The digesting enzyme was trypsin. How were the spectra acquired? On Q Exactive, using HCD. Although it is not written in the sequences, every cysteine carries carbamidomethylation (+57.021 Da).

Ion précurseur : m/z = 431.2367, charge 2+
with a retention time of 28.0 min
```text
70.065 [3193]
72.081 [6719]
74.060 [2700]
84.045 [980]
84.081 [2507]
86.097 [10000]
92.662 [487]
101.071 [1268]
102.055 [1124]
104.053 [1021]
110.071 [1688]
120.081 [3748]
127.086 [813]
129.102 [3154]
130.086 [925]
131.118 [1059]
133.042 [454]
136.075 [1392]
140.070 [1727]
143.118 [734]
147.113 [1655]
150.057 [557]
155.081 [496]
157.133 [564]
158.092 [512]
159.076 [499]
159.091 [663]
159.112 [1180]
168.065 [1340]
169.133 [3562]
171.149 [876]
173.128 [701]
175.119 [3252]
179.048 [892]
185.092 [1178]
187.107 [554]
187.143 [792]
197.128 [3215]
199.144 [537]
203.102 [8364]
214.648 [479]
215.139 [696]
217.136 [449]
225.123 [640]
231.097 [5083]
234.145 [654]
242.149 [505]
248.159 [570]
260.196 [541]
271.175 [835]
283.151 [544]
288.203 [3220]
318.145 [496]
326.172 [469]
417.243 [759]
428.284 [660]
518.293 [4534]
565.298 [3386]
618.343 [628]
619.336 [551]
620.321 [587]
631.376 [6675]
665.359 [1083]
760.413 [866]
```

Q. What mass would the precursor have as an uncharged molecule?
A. A neutral mass of 860.459 Da follows from (m/z − 1.00728) × 2.

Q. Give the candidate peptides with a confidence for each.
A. TEITELR (high)

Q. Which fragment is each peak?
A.
175.119,y1
288.203,y2
417.243,y3
518.293,y4
631.376,y5
760.413,y6
231.097,b2
158.092,y1-NH3
271.175,y2-NH3
326.172,b3-H2O
74.060,a1
203.102,a2
187.143,internal IT-CO
197.128,internal IT-H2O
215.139,internal IT
84.045,immonium E-H2O
86.097,immonium L/I
102.055,immonium E

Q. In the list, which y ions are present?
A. y1, y2, y3, y4, y5 and y6.

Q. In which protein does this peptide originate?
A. Keratin, type I cytoskeletal 13 (KRT13, P13646), residues 319 to 325.